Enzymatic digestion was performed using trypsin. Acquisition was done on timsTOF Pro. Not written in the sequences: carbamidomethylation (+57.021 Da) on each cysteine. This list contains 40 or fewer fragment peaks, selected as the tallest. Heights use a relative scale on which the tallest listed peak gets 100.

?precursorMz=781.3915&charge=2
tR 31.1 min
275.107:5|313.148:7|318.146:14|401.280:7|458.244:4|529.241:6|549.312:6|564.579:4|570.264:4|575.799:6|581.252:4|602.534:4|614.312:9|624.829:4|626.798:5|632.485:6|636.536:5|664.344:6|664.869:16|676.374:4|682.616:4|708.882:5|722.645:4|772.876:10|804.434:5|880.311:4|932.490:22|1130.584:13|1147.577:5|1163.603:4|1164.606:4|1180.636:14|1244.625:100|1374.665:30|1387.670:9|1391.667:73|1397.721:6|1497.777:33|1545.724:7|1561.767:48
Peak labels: 313.148 int. PNT | 318.146 b(3)+ | 401.280 y(3)+ | 529.241 b(5)+ | 614.312 y(10)-NH3++ | 676.374 y(5)+ | 772.876 p-NH3++ | 804.434 y(6)+ | 932.490 y(7)+ | 1147.577 y(9)+ | 1180.636 y(10)-CH4SO+ | 1244.625 y(10)+ | 1387.670 b(12)+ | 1391.667 y(11)+ | 1561.767 p+
Top hit: AVM[+15.9949]PNTQQQM[+15.9949]LLR
Reliability: 99%
Mods: oxidation on M3 and oxidation on M10
Elemental formula: C64H112N20O21S2
Theoretical neutral mass: 1560.7752 Da
Matched intensity: 64%
Bond coverage: 9 of 12
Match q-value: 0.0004
Observed mass: 1560.768 Da
Stretches of unproven order: A1-V2, Q9-M10